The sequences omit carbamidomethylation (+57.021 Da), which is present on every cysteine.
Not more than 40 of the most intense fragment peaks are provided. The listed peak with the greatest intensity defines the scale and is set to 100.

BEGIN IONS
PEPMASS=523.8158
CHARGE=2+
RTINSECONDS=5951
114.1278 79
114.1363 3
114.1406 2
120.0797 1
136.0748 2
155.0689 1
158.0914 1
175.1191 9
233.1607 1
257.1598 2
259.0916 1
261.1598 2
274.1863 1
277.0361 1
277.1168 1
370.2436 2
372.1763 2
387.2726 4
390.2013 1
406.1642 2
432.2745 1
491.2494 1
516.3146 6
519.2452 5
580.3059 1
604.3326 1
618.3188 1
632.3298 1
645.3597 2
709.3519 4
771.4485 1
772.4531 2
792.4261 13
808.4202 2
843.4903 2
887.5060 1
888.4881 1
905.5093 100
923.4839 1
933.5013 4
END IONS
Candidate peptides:
1) [+28.0313]-LLFEELVR 0.90
Modified residues: dimethylation on the N-terminus
Elemental formula: C50H83N11O13
Precursor error: -0.1 ppm
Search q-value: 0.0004
Protein match: Isoform M1 of Pyruvate kinase PKM (Pkm, P52480-2)
Location: 393-400
Taxon: Mus musculus
Neutral mass: 1045.617 Da
Annotation:
y7	905.5093
a1	114.1278
y6	792.4261
y1	175.1191
y4	516.3146
internal LFEE	519.2452
y3	387.2726
internal LF	261.1598
y5	645.3597
internal FEE	406.1642
y3-NH3	370.2436
y2-NH3	257.1598
internal EEL	372.1763
immonium F	120.0797
internal LFE	390.2013
internal EE	259.0916
y7-NH3	888.4881
y1-NH3	158.0914
y7-H2O	887.5060
internal FE	277.1168
y2	274.1863

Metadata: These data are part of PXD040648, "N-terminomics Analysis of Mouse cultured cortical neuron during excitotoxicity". Source organism: Mus musculus. Experimental condition: strain: C57BL/6; material: primary cortical neurons (embryonic, 7 days in vitro); medium: neurobasal medium with B27; extract: N-terminal peptide enrichment (TAILS); fraction: fraction 1. Enzymatic digestion was performed using trypsin. Acquisition: HCD on LTQ Orbitrap.